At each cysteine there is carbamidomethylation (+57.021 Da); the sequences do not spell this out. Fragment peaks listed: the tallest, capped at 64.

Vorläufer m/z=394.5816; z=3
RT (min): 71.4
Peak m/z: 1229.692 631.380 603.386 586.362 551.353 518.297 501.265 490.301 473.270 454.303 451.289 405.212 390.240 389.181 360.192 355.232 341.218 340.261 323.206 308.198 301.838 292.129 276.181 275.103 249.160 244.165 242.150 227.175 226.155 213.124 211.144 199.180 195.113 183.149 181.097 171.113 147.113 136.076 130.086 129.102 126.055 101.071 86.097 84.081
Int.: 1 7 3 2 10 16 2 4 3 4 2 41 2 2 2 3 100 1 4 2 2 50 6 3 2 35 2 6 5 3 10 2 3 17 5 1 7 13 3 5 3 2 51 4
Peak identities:
- 147.113: y1 +K
- 244.165: y2 +P
- 341.218: y3 +P
- 171.113: y3^2+
- 454.303: y4 +L
- 551.353: y5 +P
- 276.181: y5^2+
- 292.129: b2 +YQ
- 405.212: b3 +I
- 518.297: b4 +L
- 631.380: b5 +L
- 129.102: y1-H2O
- 130.086: y1-NH3
- 226.155: y2-H2O
- 323.206: y3-H2O
- 275.103: b2-NH3
- 490.301: a4
- 603.386: a5
- 183.149: internal LP-CO
- 195.113: internal PP
- 199.180: internal IL-CO
- 211.144: internal LP
- 227.175: internal IL
- 242.150: internal QI
- 308.198: internal PLP
- 340.261: internal ILL
- 355.232: internal QIL
- 84.081: immonium K-NH3
- 86.097: immonium L/I
- 101.071: immonium Q
- 136.076: immonium Y
Candidates:
- YQILLPLPPK (99%)
Mods: none
Monoisotopic mass: 1180.7220 Da
Error: +0.8 ppm
Explained intensity: 93%
Bond coverage: 8 of 9
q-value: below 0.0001
Source protein: 26S proteasome regulatory subunit 7 homolog (SMACR_00604, A0A8S8ZNW1)

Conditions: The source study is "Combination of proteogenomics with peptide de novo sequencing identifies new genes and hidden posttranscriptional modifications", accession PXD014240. The sample was prepared from Sordaria macrospora. Sample conditions: strain: R19027 (wild type); genotype: wild type; genome: PRJNA391581; material: mycelium; time: 7 days; medium: BMM liquid medium; method: trypsin digestion, pH 8. Digestion protease: trypsin.